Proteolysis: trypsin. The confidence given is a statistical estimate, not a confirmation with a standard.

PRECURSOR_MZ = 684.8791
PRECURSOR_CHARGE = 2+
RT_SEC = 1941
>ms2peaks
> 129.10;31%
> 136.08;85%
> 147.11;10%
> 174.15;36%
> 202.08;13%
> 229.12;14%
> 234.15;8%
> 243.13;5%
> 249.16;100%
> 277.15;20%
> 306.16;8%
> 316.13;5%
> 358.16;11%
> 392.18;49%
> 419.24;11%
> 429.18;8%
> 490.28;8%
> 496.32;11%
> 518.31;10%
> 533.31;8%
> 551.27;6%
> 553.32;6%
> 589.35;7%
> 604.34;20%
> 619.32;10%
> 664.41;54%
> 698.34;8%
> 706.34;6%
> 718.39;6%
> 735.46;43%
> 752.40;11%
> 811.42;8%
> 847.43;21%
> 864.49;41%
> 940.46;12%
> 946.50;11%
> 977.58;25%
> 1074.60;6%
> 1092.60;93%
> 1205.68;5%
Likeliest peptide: YIDLEAPAHIVK
Reliability: confident, 99%
Formula: C64H101N15O18 | Error: -0.9 ppm | Share of listed intensity explained: 68% | Bond coverage: 7 of 11 | Observed mass: 1367.744 Da | Residues whose order the peaks leave open: P7-A8, H9-K12
Interpreted peaks: 136.08 immonium Y | 243.13 internal LE | 249.16 a2 | 277.15 b2 | 306.16 internal PAH | 358.16 internal DLE | 392.18 b3 | 419.24 internal PAHI | 496.32 y4 | 518.31 internal PAHIV | 664.41 y6 | 735.46 y7 | 864.49 y8 | 977.58 y9 | 1074.60 y10-18 | 1092.60 y10 | 1205.68 y11